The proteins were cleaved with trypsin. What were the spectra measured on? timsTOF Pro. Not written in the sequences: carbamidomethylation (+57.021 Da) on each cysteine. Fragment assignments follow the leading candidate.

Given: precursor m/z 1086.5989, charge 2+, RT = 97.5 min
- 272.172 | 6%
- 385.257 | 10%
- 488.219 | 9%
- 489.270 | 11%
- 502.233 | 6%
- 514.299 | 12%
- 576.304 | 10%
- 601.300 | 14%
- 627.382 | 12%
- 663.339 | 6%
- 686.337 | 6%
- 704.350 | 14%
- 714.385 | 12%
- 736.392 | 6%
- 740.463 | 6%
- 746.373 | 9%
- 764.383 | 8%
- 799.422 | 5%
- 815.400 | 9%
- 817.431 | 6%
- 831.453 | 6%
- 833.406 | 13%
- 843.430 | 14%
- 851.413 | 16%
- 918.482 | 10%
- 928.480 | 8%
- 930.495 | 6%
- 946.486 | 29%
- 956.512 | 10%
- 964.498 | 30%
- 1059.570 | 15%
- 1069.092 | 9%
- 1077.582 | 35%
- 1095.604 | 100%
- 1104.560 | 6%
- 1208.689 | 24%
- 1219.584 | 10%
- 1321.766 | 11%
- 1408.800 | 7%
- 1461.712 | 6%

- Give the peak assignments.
  272.172 y2+, 385.257 y3+, 489.270 b4+, 514.299 y4+, 576.304 b5+, 627.382 y5+, 663.339 b6+, 736.392 a7+, 740.463 y6+, 746.373 b7-H2O+, 764.383 b7+, 833.406 b8-H2O+, 851.413 b8+, 946.486 b9-H2O+, 956.512 y17++, 964.498 b9+, 1059.570 b10-H2O+, 1077.582 b10+, 1095.604 y9+, 1208.689 y10+, 1321.766 y11+, 1408.800 y12+

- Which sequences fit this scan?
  {"FLLDSSTSLIPEEILELPR": "high, 99%"}

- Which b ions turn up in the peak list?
  b4, b5, b6, b7, b8, b9 and b10.

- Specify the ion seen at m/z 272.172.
  At m/z 272.172: y2+, corresponding to the last 2 residues (PR), charge 1+.